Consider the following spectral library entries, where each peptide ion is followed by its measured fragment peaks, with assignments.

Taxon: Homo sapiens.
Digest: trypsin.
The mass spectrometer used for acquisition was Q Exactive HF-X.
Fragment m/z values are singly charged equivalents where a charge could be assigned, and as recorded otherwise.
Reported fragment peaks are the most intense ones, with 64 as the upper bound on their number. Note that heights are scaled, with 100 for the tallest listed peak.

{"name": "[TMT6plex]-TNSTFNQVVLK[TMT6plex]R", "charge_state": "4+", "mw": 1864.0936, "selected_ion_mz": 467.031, "m_z": [101.071, 110.072, 116.071, 120.081, 136.076, 158.093, 175.119, 230.171, 243.110, 248.181, 273.213, 287.136, 301.245, 304.162, 315.260, 320.693, 329.239, 330.243, 331.219, 343.255, 361.212, 372.717, 376.277, 380.710, 381.230, 400.277, 417.247, 426.294, 436.746, 439.307, 443.300, 444.303, 445.262, 486.333, 504.299, 508.280, 514.284, 530.331, 532.294, 552.300, 557.351, 579.372, 589.357, 606.364, 607.367, 615.332, 633.343, 640.380, 641.363, 645.463, 658.391, 744.427, 744.531, 843.600, 972.662, 1068.676, 1085.702, 1097.676, 1216.746, 1232.771, 1243.891, 1383.780, 1401.013, 1560.989], "abundance": [12, 100, 4, 60, 27, 5, 38, 51, 6, 12, 8, 5, 7, 5, 4, 4, 8, 9, 13, 14, 10, 6, 12, 10, 8, 5, 11, 6, 9, 4, 5, 31, 20, 4, 8, 5, 15, 24, 13, 4, 16, 12, 7, 5, 29, 8, 10, 5, 11, 7, 21, 6, 15, 12, 7, 9, 26, 4, 5, 17, 5, 6, 7, 5], "ion": ["Q immonium", "", "", "F immonium", "", "y1-NH3", "y1", "cleaved tag", "", "", "", "", "", "", "", "", "", "", "b1", "", "", "", "", "", "", "", "", "", "", "", "", "", "b2", "y6^2", "a3", "", "b3-H2O", "", "b3", "", "", "", "", "", "", "b4-H2O", "b4", "", "", "y3", "", "", "y4", "y5", "", "y7-NH3", "y7", "", "", "y8", "", "", "", ""]}
Certainty: 99%

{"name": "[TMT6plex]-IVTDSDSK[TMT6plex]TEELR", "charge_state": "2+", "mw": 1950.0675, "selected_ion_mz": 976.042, "m_z": [138.055, 144.066, 155.126, 156.123, 158.093, 158.130, 158.136, 168.066, 173.150, 175.119, 175.157, 176.160, 186.077, 186.154, 188.160, 204.087, 230.171, 288.204, 315.260, 342.271, 343.255, 366.140, 376.276, 414.329, 417.246, 442.324, 477.324, 543.372, 658.399, 703.422, 860.459, 987.589, 1074.604, 1091.629, 1136.568, 1203.667, 1276.661, 1293.688, 1304.748, 1391.689, 1408.713, 1491.740, 1509.763, 1534.841, 1564.813, 1590.809, 1608.832, 1619.830, 1635.881, 1663.883, 1721.915, 1734.926, 1758.911, 1776.941, 1776.964, 1779.936, 1792.952, 1794.958, 1872.027, 1891.047, 1907.054, 1916.035, 1933.062, 1951.082], "abundance": [24, 2, 2, 2, 1, 1, 2, 11, 3, 13, 2, 2, 5, 2, 2, 15, 42, 17, 19, 2, 28, 3, 2, 3, 5, 11, 2, 3, 14, 6, 11, 3, 2, 27, 1, 3, 2, 26, 1, 1, 3, 1, 9, 3, 1, 2, 13, 2, 3, 8, 3, 1, 1, 7, 3, 1, 9, 21, 1, 8, 6, 1, 17, 100], "ion": ["", "", "", "", "y1-NH3", "", "", "", "", "y1", "", "", "", "", "", "", "cleaved tag", "y2", "a1", "", "b1", "", "", "a2", "y3", "b2", "", "b3", "b4", "", "b6", "", "y7-NH3", "y7", "", "", "y9-NH3", "y9", "b8", "y10-NH3", "y10", "y11-H2O", "y11", "b10", "", "y12-H2O", "y12", "", "a11", "b11", "", "", "", "", "b12", "", "", "", "", "", "", "", "", "parent"]}
Certainty: 99%

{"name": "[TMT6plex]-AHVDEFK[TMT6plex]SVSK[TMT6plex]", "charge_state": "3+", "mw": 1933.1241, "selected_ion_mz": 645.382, "m_z": [101.071, 102.055, 110.072, 136.076, 155.126, 156.124, 157.097, 158.130, 158.136, 159.133, 167.082, 173.150, 175.119, 175.157, 176.160, 185.093, 186.153, 188.160, 197.129, 209.140, 215.140, 230.171, 237.135, 248.181, 273.213, 301.208, 313.244, 376.277, 410.273, 438.267, 463.309, 473.330, 531.299, 537.335, 562.377, 574.303, 617.347, 649.410, 652.363, 781.406, 1006.492, 1006.667, 1047.516, 1125.654, 1153.738, 1192.593, 1231.678, 1282.780, 1285.736, 1397.808, 1443.842, 1471.832, 1496.879, 1576.877, 1619.879, 1624.900, 1633.934, 1704.975, 1758.992, 1762.002, 1777.012, 1780.019, 1934.136, 2214.715], "abundance": [3, 3, 14, 4, 8, 7, 3, 5, 7, 5, 5, 8, 15, 4, 6, 5, 6, 6, 4, 4, 7, 88, 3, 6, 10, 17, 3, 17, 5, 15, 10, 9, 4, 6, 4, 3, 3, 10, 16, 5, 6, 4, 4, 4, 9, 3, 3, 18, 5, 11, 3, 3, 9, 3, 10, 6, 14, 7, 5, 5, 54, 29, 100, 3], "ion": ["", "E immonium", "H immonium", "", "", "", "", "", "", "", "", "", "", "", "", "", "", "", "", "", "", "cleaved tag", "", "", "a1", "b1", "", "y1", "a2", "b2", "y2", "", "", "b3", "y3", "", "", "y4", "b4", "b5", "", "y5", "", "", "y6", "", "", "y7", "b7", "y8", "a9", "b9", "y9", "", "", "", "y10", "", "", "", "", "", "parent", ""]}
Certainty: 99%

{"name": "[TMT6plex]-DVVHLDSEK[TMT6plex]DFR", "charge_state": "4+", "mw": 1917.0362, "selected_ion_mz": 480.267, "m_z": [102.055, 110.072, 112.087, 115.087, 116.071, 120.081, 136.076, 158.093, 173.150, 175.120, 183.113, 190.098, 201.124, 223.156, 230.171, 251.152, 271.177, 273.213, 288.204, 301.169, 305.162, 322.189, 323.235, 345.198, 359.240, 376.277, 377.240, 386.730, 416.272, 444.267, 460.289, 464.272, 471.821, 473.294, 515.340, 543.336, 559.358, 573.308, 573.336, 602.338, 636.405, 652.399, 680.395, 690.372, 730.375, 803.525, 804.396, 805.534, 853.424, 856.432, 859.417, 917.480, 968.452, 970.460, 1010.550, 1055.542, 1081.534, 1084.545, 1125.577, 1169.619, 1239.664, 1270.667, 1375.719, 1376.728], "abundance": [3, 100, 3, 2, 3, 12, 3, 6, 2, 22, 2, 4, 2, 4, 25, 4, 2, 3, 2, 2, 6, 69, 7, 33, 2, 8, 2, 3, 16, 52, 8, 4, 2, 3, 10, 65, 5, 2, 7, 2, 2, 6, 15, 5, 5, 3, 13, 2, 2, 2, 10, 10, 2, 3, 10, 2, 4, 2, 16, 11, 15, 3, 3, 9], "ion": ["E immonium", "H immonium", "R-NH3 immonium", "", "", "F immonium", "", "y1-NH3", "", "y1", "", "", "", "int. HL-CO", "cleaved tag", "int. HL", "", "", "", "", "y2-NH3", "y2", "", "b1", "", "", "", "", "a2", "b2", "", "", "", "int. K[TMT6plex]D", "a3", "b3", "", "", "", "int. EK[TMT6plex]D", "", "a4", "b4", "", "", "", "", "", "", "", "", "", "", "", "y6", "", "", "", "y7", "", "", "", "y9", ""]}
Certainty: 99%